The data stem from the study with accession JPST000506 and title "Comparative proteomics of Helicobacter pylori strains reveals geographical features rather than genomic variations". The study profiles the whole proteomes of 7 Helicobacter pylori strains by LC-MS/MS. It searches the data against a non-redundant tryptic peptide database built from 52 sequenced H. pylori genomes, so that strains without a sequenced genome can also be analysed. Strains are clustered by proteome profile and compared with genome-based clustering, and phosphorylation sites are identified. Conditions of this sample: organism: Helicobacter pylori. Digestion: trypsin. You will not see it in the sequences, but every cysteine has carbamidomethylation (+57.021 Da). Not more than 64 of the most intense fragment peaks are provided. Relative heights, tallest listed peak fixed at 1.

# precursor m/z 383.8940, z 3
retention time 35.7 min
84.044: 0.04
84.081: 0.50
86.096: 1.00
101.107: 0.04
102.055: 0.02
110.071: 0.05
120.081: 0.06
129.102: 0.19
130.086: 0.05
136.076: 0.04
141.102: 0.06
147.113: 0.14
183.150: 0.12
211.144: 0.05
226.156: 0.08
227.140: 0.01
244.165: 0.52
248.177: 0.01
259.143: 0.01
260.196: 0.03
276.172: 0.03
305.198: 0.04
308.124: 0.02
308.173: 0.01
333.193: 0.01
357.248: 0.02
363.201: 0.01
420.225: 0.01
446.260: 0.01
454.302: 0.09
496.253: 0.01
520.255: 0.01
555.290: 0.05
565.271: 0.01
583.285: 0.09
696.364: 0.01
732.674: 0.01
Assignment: KFSYGIPIPK
Reliability: 99%
Other candidates: nothing close
PTMs: none | Elemental formula: C57H88N12O13 | Monoisotopic mass: 1148.6594 Da | Share of listed intensity explained: 91% | Backbone bonds with an ion: 7 of 9 | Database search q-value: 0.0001 | Neutral mass: 1148.660 Da | Order taken from the database: K1-F2, Y4-G5
Assigned peaks: 86.096 -> Imm-L/I; 244.165 -> y2; 84.081 -> Imm-K-NH3; 129.102 -> y1-H2O; 147.113 -> y1; 183.150 -> int. IP-CO; 583.285 -> b5; 454.302 -> y4; 226.156 -> y2-H2O; 120.081 -> Imm-F; 130.086 -> y1-NH3; 211.144 -> int. IP; 555.290 -> a5; 101.107 -> a1; 136.076 -> Imm-Y; 276.172 -> b2; 357.248 -> y3; 308.124 -> int. SYG; 259.143 -> b2-NH3; 248.177 -> a2; 565.271 -> b5-H2O; 363.201 -> b3; 227.140 -> y2-NH3; 696.364 -> b6